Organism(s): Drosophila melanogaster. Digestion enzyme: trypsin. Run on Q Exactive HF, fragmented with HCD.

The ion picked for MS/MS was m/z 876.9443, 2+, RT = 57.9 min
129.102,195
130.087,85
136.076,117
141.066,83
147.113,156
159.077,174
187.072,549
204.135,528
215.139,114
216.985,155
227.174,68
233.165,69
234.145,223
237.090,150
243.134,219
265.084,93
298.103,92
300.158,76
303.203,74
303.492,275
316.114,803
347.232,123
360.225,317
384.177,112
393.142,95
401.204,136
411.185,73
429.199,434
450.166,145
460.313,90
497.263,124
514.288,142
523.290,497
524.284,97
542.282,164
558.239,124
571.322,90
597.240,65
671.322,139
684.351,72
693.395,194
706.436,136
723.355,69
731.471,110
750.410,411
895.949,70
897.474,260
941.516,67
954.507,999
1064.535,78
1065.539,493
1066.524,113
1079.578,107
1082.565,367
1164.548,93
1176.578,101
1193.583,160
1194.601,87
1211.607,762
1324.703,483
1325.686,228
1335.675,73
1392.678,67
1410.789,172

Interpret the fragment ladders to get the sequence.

The neutral mass is 1751.874 Da for the 2+ precursor at m/z 876.9443.

With water plus a proton (19.018) as the starting point, the y ladder from the C-terminus reads:
y1 147.113: +128.095 = K
y2 204.135: +57.022 = G
y3 303.203: +99.068 = V
y4 360.225: +57.022 = G
y5 523.290: +163.065 = Y
y7 693.395: +170.105 = a gap that fits A + V, or G + L/I (order open)
y8 750.410: +57.015 = G
y10 954.507: +204.097 = a gap that fits F + G (order open)
y11 1082.565: +128.058 = Q
y12 1211.607: +129.042 = E
y13 1324.703: +113.096 = L/I
Intact peptide (MH+) less the final y ion: 428.18 = a gap of unknown composition

Here is the b series, read from the N-terminus and starting from a proton (1.007):
b ion 187.072: +186.065 = a gap that fits W, or A + D, or E + G (order open)
b ion 316.114: +129.042 = E
b ion 429.199: +113.085 = L/I
b ion 542.282: +113.083 = L/I
b ion 671.322: +129.040 = E

From these steps alone: {186.065}ELLEQ{204.097}G{170.105}YGVGK. L is written for L/I.

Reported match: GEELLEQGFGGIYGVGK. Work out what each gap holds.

- GE: calculated 186.064, observed 186.065
- GF: calculated 204.090, observed 204.097
- GI: calculated 170.106, observed 170.105
Its calculated mass is 1751.873 Da, and the precursor gives 1751.874.

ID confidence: 0.99
Fragment annotation: 129.10 y(1)-18, 130.09 y(1)-17, 136.08 imm. Y, 147.11 y(1), 159.08 a(2), 187.07 b(2), 204.14 y(2), 215.14 int EL-28, 227.17 int LL, 243.13 int EL, 298.10 b(3)-18, 303.20 y(3), 316.11 b(3), 360.23 y(4), 401.20 a(4), 411.19 b(4)-18, 429.20 b(4), 514.29 a(5), 523.29 y(5), 542.28 b(5), 671.32 b(6), 693.40 y(7), 750.41 y(8), 954.51 y(10), 1065.54 y(11)-17, 1082.57 y(11), 1211.61 y(12), 1324.70 y(13)